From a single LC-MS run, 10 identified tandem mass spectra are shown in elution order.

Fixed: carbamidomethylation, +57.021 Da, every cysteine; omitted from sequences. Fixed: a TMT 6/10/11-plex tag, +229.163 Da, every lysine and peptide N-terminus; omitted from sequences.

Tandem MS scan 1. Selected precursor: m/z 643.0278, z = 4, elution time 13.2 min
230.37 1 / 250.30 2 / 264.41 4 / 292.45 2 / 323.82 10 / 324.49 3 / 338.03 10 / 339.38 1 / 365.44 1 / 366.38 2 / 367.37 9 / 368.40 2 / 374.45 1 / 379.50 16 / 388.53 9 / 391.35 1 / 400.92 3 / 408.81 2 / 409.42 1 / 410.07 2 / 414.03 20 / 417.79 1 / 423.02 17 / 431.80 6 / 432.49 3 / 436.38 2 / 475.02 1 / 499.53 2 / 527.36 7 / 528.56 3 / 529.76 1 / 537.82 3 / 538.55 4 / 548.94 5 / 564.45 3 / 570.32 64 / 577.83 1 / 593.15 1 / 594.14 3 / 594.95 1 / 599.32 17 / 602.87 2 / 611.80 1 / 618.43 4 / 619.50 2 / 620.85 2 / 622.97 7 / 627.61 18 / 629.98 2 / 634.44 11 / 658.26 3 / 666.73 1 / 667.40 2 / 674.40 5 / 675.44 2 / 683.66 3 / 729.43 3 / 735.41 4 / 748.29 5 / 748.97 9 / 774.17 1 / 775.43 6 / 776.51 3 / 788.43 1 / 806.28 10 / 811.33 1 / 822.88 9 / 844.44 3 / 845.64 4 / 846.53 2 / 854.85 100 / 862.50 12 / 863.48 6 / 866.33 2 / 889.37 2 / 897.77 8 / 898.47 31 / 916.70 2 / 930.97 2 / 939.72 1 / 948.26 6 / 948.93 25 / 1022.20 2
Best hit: HCFTSPDYQQQCHEM[Oxidation]AER
Estimated confidence: 99%
Could also be: none
Peaks accounted for:
ion	m/z
y13++	854.85
y13+++	570.32
y14+++	599.32
b5	862.50
b3++	338.03
y12++	806.28
b4++	388.53
b1	367.37
b2	527.36
b5++	431.80
b5 isotope	863.48
b4	775.43
y11++	748.29
b3	674.40
b5-H2O	844.44
b4 isotope	776.51
b3 isotope	675.44
y9++	602.87
b1 isotope	368.40

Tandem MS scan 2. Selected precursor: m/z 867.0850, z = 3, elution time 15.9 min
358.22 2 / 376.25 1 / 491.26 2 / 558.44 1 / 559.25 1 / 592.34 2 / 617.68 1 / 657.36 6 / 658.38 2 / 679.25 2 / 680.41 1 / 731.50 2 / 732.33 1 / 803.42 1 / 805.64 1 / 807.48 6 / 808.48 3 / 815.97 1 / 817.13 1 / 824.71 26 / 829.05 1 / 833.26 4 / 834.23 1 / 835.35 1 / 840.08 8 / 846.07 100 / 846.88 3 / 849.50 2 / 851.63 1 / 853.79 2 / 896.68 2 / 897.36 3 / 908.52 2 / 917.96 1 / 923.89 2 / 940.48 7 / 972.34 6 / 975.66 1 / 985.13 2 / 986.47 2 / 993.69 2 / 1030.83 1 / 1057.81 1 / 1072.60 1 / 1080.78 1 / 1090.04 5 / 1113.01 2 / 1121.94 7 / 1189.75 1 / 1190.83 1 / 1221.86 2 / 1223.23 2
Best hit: QPSDGM[Oxidation]ERPSSLM[Oxidation]DSSQEK
Estimated confidence: 90%
Could also be: none
Peaks accounted for:
ion	m/z
y18++	1121.94
b15++	940.48
y5	807.48
b4	657.36
y5 isotope	808.48
b1	358.22
y10++	679.25
b4 isotope	658.38

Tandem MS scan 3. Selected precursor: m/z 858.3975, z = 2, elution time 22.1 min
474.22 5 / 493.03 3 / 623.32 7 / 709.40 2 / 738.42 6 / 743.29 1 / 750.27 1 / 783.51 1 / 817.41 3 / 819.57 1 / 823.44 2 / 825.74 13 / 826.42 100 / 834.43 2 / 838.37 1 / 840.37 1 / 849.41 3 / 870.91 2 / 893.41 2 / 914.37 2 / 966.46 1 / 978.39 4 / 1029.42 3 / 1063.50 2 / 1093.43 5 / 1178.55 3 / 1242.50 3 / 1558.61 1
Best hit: EDM[Oxidation]ELDDCSK
Estimated confidence: 90%
Could also be: none
Peaks accounted for:
ion	m/z
y3	623.32
y4	738.42
b7	1093.43
b2	474.22
b6	978.39
y8	1242.50
parent-H2O++	849.41
b4	750.27

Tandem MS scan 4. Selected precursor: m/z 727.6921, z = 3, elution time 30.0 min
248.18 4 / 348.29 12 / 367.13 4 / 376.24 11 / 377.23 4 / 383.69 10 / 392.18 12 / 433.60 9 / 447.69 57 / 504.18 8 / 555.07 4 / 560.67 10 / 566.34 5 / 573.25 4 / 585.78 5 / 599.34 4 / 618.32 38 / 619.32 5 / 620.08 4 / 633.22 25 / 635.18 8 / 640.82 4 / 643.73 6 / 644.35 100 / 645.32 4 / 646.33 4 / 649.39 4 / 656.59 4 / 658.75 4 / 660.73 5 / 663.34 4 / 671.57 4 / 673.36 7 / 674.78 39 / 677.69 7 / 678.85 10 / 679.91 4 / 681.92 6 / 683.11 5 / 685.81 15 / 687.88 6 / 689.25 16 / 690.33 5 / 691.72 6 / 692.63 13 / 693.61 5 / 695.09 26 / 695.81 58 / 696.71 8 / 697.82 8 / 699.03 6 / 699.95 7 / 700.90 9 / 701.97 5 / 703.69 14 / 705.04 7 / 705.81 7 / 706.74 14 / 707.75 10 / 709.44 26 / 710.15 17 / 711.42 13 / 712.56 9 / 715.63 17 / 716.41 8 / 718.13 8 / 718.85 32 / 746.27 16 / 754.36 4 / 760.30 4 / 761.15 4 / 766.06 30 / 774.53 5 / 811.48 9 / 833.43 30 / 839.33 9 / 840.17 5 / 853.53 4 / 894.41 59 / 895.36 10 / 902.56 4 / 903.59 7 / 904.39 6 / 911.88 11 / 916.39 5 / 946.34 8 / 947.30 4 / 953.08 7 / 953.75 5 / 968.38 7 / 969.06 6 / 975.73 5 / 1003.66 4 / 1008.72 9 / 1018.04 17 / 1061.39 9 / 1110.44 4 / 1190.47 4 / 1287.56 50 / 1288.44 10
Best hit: HQAEAQPEDLSLEEEAR
Estimated confidence: 99%
Could also be: none
Peaks accounted for:
ion	m/z
y11++	644.35
b6	894.41
b6++	447.69
y11	1287.56
b10++	674.78
b9++	618.32
b11++	718.85
y7	833.43
b11-H2O++	709.44
y5	633.22
y6	746.27
b4++	348.29
b6 isotope	895.36
b5++	383.69
b8++	560.67
y11 isotope	1288.44
y9	1061.39
b13++	839.33
y4	504.18
y8	946.34
b15++	968.38
b3	566.34
y10	1190.47
b1	367.13
y8 isotope	947.30

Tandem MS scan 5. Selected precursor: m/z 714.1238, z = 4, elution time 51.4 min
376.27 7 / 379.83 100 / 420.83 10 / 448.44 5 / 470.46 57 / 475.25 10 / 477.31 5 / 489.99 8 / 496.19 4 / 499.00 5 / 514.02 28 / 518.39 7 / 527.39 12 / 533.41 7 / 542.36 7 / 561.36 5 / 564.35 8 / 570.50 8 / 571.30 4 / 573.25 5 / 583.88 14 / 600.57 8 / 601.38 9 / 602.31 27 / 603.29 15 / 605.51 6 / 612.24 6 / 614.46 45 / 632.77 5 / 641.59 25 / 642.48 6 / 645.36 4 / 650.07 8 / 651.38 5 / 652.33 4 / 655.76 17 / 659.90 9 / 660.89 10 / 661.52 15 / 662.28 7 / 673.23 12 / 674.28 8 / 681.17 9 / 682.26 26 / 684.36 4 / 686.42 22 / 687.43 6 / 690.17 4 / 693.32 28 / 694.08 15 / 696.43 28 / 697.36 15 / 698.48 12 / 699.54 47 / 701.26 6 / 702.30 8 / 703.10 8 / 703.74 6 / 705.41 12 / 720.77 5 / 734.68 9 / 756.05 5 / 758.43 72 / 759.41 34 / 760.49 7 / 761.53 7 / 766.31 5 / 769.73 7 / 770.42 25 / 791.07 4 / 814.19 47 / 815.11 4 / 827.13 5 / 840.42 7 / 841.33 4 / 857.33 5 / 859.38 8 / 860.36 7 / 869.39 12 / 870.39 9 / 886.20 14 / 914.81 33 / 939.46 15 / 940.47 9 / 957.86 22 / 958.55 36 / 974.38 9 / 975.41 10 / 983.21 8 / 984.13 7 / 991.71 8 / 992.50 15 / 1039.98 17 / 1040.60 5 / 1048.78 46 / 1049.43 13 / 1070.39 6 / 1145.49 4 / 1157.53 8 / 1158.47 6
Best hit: TGSPGGPGVSGGSPAGGAGGGSSGLPPSTK
Estimated confidence: 99%
Could also be: none
Peaks accounted for:
ion	m/z
y5++	379.83
y5	758.43
b9++	470.46
y17++	814.19
b25++	1048.78
b13++	614.46
y5 isotope	759.41
y20++	914.81
b6	686.42
y21++	957.86
b9	939.46
y4	661.52
y19++	886.20
b3	475.25
b9 isotope	940.47
y3	564.35
y1	376.27
b8	840.42
b6 isotope	687.43
y2	477.31
b8 isotope	841.33

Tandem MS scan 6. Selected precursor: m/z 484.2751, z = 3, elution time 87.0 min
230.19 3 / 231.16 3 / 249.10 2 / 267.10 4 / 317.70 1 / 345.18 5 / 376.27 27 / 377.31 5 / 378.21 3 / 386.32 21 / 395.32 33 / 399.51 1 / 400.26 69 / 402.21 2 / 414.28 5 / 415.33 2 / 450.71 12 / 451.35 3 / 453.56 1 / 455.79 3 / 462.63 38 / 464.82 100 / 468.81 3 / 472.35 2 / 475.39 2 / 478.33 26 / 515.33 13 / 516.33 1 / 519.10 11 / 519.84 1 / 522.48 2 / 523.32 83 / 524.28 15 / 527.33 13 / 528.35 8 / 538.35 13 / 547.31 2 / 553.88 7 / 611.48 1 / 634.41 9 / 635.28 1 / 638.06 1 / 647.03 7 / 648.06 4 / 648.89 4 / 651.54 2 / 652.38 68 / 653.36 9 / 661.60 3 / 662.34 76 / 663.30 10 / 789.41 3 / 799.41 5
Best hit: DGLFHEFK
Estimated confidence: 99%
Could also be: none
Peaks accounted for:
ion	m/z
b6++	464.82
y2	523.32
b4	662.34
b5++	400.26
y3	652.38
y4++	395.32
y1	376.27
parent-H2O+++	478.33
y4-H2O++	386.32
y2 isotope	524.28
b7++	538.35
b3	515.33
b4 isotope	663.30
y3 isotope	653.36
y3-H2O	634.41
y7++	553.88
b1	345.18
b5	799.41
y1 isotope	377.31
y5++	468.81
y4	789.41
b6-H2O++	455.79
y3-H2O isotope	635.28
b3 isotope	516.33

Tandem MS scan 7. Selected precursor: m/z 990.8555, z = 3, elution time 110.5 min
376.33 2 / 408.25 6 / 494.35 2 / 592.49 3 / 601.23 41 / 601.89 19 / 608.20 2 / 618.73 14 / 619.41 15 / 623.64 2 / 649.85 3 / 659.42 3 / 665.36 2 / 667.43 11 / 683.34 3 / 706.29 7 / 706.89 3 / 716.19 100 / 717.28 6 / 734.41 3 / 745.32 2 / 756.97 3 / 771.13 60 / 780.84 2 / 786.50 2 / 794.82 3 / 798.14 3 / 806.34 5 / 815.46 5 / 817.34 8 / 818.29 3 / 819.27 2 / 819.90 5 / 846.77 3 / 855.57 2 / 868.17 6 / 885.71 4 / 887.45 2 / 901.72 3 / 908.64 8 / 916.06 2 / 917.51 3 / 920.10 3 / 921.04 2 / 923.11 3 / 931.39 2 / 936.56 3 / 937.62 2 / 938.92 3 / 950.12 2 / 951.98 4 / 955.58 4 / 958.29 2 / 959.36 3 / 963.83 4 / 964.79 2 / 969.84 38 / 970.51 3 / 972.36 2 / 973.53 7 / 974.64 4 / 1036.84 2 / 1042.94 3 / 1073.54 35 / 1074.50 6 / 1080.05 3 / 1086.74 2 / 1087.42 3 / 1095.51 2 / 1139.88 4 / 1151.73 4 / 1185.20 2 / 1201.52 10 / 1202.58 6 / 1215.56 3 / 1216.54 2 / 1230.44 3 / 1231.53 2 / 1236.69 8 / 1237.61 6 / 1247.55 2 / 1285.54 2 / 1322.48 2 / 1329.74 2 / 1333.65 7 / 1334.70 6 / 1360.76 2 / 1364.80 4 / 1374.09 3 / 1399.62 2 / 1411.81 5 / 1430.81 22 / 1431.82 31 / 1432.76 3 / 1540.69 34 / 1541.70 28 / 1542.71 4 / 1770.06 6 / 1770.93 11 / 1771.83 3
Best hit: REGAGDAEADPLEPPPPQQQLGLSLR
Estimated confidence: 90%
Could also be: none
Peaks accounted for:
ion	m/z
y13++	716.19
b13++	771.13
b10++	601.23
b13	1540.69
b13 isotope	1541.70
y13	1430.81
y11++	618.73
y12++	667.43
b10	1201.52
y11	1236.69
y11 isotope	1237.61
y16	1770.06
b10 isotope	1202.58
b12	1411.81
b6	815.46
b5-NH3	683.34
y7	786.50

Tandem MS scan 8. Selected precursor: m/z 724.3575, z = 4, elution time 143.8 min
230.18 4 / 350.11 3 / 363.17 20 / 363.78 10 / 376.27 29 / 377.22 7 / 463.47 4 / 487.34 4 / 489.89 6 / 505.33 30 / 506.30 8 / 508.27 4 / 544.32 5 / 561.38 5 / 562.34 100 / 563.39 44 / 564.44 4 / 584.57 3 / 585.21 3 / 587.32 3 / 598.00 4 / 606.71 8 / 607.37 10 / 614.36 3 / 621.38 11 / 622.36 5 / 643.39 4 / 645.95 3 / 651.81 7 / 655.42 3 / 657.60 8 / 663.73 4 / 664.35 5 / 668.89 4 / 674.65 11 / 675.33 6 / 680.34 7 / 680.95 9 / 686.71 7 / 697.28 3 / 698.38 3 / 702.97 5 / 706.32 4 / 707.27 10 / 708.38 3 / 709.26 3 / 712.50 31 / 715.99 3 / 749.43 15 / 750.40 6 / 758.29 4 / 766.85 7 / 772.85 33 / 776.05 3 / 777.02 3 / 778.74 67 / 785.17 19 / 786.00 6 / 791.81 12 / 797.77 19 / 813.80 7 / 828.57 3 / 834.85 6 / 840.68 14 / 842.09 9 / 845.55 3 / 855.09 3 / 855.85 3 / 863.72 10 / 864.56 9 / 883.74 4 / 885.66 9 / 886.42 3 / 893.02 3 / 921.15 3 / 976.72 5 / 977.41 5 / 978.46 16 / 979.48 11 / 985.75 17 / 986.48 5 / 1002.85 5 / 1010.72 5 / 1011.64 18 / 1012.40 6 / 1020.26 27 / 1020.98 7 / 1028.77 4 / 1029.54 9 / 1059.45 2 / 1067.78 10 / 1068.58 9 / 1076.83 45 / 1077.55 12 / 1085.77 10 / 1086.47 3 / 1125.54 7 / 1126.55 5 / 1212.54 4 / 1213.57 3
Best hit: FMIQGGDFSNQNGTGGESIYGEK
Estimated confidence: 99%
Could also be: none
Peaks accounted for:
ion	m/z
y3	562.34
b19-H2O++	1076.83
y3 isotope	563.39
y2	505.33
y1	376.27
y4++	363.17
y13++ or b12++	785.17
b17++	985.75
b7	978.46
b4	749.43
b7 isotope	979.48
b3	621.38
b19++	1085.77
y14++	842.09
y15++	885.66
y2 isotope	506.30
b8	1125.54
b4 isotope	750.40
b8 isotope	1126.55
b3 isotope	622.36
y3-H2O	544.32
b2	508.27
y2-H2O	487.34
b9	1212.54
b9 isotope	1213.57

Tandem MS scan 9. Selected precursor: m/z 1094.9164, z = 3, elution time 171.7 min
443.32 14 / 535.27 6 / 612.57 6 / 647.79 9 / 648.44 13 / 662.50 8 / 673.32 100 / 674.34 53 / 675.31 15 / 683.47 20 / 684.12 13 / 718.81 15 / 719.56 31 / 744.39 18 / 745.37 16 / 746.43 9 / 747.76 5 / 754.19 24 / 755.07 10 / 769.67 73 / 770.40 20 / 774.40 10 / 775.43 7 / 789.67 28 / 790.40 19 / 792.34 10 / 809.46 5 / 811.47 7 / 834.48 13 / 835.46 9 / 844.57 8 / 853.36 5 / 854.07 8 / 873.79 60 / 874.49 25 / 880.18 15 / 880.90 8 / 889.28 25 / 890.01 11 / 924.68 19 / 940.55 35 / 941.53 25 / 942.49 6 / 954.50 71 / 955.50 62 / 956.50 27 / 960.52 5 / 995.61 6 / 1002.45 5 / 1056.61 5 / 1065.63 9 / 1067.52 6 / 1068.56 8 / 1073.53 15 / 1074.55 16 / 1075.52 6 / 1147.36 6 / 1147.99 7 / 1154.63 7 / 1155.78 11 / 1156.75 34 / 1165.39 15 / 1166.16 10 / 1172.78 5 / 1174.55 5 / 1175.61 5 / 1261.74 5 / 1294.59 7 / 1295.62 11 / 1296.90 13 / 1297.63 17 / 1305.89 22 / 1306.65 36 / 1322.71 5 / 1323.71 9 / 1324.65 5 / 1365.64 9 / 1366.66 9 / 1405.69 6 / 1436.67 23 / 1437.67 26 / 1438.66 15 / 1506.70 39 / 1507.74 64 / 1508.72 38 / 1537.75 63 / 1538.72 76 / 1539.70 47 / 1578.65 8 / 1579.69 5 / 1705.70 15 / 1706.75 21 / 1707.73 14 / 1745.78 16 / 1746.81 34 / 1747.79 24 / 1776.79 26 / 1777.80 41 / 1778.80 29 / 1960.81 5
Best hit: AAAPGTLEPDAAAATPAAPSPASLPLAPGCALR
Estimated confidence: 99%
Could also be: none
Peaks accounted for:
ion	m/z
y6	673.32
y9	954.50
b15	1537.75
y18++	873.79
y6 isotope	674.34
y15	1506.70
b8	940.55
y16++	789.67
b18	1776.79
b18++	889.28
b8 isotope	941.53
b14	1436.67
b27++	1305.89
b13++	683.47
y7	744.39
y18	1745.78
b24++	1165.39
b18-H2O++	880.18
b14++	718.81
b3	443.32
b27-H2O++	1296.90
b13 isotope	1366.66
b12++	647.79
b13	1365.64
b17-H2O++	844.57
b12	1294.59
y11	1154.63
b7	811.47
y10	1067.52
b17++	853.36
y13	1322.71

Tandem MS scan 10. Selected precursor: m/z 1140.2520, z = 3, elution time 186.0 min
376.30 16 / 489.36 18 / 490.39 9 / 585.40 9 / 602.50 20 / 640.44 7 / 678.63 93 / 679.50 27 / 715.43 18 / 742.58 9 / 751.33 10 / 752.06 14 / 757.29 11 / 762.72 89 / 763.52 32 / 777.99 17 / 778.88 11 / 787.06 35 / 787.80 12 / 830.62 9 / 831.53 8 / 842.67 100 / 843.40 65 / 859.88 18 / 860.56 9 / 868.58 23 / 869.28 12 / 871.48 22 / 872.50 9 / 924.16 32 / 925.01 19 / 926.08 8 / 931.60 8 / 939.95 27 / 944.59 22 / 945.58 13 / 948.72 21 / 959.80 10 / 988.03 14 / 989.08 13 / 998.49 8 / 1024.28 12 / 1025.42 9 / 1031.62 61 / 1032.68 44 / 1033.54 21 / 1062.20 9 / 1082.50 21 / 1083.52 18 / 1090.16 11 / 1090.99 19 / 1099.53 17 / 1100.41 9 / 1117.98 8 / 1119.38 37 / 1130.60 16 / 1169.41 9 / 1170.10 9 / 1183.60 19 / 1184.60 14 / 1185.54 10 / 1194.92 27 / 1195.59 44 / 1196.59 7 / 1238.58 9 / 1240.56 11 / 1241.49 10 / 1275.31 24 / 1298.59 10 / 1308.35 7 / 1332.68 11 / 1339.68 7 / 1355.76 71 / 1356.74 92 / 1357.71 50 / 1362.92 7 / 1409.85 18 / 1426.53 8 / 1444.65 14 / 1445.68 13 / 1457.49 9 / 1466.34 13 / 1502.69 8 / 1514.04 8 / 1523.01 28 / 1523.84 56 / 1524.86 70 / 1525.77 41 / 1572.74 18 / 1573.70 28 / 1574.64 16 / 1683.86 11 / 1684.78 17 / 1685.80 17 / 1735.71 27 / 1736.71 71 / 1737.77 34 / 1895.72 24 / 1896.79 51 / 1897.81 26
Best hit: LLEGDGGPNTGGM[Oxidation]GAYCPAPQVSNDLLLK
Estimated confidence: 99%
Could also be: none
Peaks accounted for:
ion	m/z
y13++	842.67
y10++	678.63
y12++	762.72
y10	1355.76
y7	1031.62
y12	1523.84
b15++	787.06
y14++	924.16
b22++	1194.92
b16	1735.71
b17	1895.72
b16++	868.58
b7	871.48
y6	944.59
b9	1082.50
b17++	948.72
y3	602.50
b10	1183.60
y4	715.43
b15	1572.74
y2	489.36
b9 isotope	1083.52
b15-H2O++	777.99
y1	376.30
y8	1130.60
b13	1444.65
y16++ or b18-H2O++	988.03
b10 isotope	1184.60
y6 isotope	945.58
b13 isotope	1445.68
b11	1240.56
b5	757.29
y18++	1090.16
y13	1683.86
b14++	751.33
b11 isotope	1241.49
y15++	959.80
y20++	1169.41
b23++	1238.58
b3 or y3-NH3	585.40
b7 isotope	872.50
y5	830.62

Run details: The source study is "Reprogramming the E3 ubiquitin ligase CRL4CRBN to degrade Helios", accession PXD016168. The specimen is from Homo sapiens. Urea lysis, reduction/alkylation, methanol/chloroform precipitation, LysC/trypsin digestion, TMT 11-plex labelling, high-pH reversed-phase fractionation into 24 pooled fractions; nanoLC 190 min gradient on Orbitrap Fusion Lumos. Sample conditions: run type: fraction series; strain: Jurkat; material: cells; health: T-cell acute lymphoblastic leukemia cell line; time: 4 hours; tmt channels: vehicle (DMSO) x3, ALV1 1 µM, ALV2 1 µM; fraction: 1. The proteins were cleaved with trypsin. Fragmentation was carried out by CID, with Orbitrap Fusion Lumos as the instrument. Low-resolution MS/MS; allow 0.5 m/z on fragment masses.